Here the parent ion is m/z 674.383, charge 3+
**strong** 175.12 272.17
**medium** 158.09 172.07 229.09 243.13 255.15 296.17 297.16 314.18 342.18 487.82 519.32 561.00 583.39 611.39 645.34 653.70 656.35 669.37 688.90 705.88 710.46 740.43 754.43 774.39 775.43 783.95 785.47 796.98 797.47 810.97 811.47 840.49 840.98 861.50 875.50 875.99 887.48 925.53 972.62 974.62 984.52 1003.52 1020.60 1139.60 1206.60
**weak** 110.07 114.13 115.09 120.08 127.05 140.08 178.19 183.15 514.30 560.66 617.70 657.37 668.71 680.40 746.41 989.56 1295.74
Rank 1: GNGLIK(me2)VNGRPLEMIEPR
Estimated confidence: 0.90
Modified residues: dimethylation on K6
Elemental formula: C88H153N27O25S
Theoretical neutral mass: 2020.1252 Da
Matched intensity: 64%
Protein: Small ribosomal subunit protein uS9 (Rps16, P14131)
Residues: 28-45
Matched peaks:
272.17  y2
175.12  y1
229.09  b3
875.50  b16++
984.52  y8
783.95  y13++
688.90  b13++
754.43  b14++
255.15  y2-NH3
611.39  b6
705.88  y12++
172.07  b2
645.34  y5
314.18  a4
810.97  b15++
840.49  y14++
774.39  y6
158.09  y1-NH3
1020.60  b10-NH3
656.35  y11++
925.53  y16++
710.46  b7
342.18  b4
775.43  y13-NH3++
243.13  internal-LE
519.32  b10++
887.48  y7
680.40  b13-NH3++
668.71  p-NH3+++
514.30  y4

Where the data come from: Organism(s): Mus musculus. The sample: strain: C57BL/6; material: primary cortical neurons (embryonic, 7 days in vitro); medium: neurobasal medium with B27; extract: N-terminal peptide enrichment (TAILS); fraction: fraction 2. The digesting enzyme was trypsin. Instrument: LTQ Orbitrap; fragmentation: HCD.